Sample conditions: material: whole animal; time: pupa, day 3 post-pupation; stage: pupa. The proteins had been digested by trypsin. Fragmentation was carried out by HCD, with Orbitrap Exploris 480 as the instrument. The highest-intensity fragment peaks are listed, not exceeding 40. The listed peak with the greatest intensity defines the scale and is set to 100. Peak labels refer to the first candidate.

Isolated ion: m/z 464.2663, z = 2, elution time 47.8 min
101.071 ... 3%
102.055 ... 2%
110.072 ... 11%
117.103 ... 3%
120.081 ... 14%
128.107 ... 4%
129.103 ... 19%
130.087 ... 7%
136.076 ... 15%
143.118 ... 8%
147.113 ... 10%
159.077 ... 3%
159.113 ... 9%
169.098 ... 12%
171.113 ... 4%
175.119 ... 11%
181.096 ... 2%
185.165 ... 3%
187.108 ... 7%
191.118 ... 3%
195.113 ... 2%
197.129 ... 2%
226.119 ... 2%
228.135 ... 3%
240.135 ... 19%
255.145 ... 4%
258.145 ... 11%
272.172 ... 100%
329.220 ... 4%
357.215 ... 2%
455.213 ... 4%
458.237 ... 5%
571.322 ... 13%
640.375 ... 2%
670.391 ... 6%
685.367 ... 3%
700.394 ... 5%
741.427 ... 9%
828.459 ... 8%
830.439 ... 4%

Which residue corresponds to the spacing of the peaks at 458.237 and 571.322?
The match is leucine or isoleucine (L/I): gap 113.085, residue mass 113.084.

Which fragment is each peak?
175.12	y1 +R
272.17	y2 +P
458.24	y4 +AD
571.32	y5 +L
670.39	y6 +V
741.43	y7 +A
828.46	y8 +S
187.11	b2 +VS
258.15	b3 +A
357.22	b4 +V
255.15	y2-NH3
169.10	b2-H2O
240.14	b3-H2O
159.11	a2
329.22	a4
143.12	int. AV-CO
159.08	int. SA
171.11	int. AV

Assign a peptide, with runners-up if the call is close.
VSAVLADPR - 0.99

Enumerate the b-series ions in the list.
b2, b3 and b4.